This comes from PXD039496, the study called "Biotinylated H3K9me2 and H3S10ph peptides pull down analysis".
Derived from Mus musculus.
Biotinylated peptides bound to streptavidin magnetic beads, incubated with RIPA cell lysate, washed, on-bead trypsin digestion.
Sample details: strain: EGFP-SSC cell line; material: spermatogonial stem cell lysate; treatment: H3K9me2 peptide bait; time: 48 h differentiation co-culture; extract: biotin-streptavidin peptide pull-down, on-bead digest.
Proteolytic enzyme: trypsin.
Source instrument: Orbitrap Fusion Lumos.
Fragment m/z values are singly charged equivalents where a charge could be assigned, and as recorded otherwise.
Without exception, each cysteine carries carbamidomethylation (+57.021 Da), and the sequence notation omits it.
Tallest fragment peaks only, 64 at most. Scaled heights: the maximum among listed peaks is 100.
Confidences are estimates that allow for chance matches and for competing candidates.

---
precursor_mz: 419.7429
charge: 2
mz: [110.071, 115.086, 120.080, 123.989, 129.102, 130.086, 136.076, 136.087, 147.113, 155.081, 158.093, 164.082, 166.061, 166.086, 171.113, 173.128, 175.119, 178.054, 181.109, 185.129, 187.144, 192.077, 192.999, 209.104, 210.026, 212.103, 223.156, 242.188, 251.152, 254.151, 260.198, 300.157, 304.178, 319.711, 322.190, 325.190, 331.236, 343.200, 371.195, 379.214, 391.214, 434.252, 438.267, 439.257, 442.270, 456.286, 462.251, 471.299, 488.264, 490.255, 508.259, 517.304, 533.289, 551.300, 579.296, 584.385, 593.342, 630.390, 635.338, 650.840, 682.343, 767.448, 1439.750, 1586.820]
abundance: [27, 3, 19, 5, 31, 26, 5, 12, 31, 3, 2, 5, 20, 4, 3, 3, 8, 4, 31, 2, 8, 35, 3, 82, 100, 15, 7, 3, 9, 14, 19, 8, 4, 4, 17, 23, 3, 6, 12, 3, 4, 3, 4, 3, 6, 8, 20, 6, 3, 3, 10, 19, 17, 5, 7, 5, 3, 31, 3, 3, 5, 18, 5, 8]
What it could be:
1. AHLGT[+27.9949]ALK: 90%
Modifications: formylation on T5
Elemental formula: C37H63N11O11
Calculated monoisotopic mass: 837.4709 Da
Matched intensity: 51%
Backbone bonds with an ion: 7 of 7
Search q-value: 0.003
Taxon: Mus musculus
Observed mass: 837.471 Da
Fragment assignments: y1 at 147.113, y2 at 260.198, y3 at 331.236, y5 at 517.304, y6 at 630.390, y7 at 767.448, b2 at 209.104, b3 at 322.190, b4 at 379.214, b5 at 508.259, b6 at 579.296, y1-H2O at 129.102, y1-NH3 at 130.086, y2-H2O at 242.188, y4-H2O at 442.270, b3-H2O at 304.178, b5-H2O at 490.255, a2 at 181.109, a6 at 551.300, internal LG at 171.113, internal AL at 185.129, internal HL-CO at 223.156, internal HL at 251.152, internal LGT[+27.9949] at 300.157, internal LGT[+27.9949]A at 371.195, immonium H at 110.071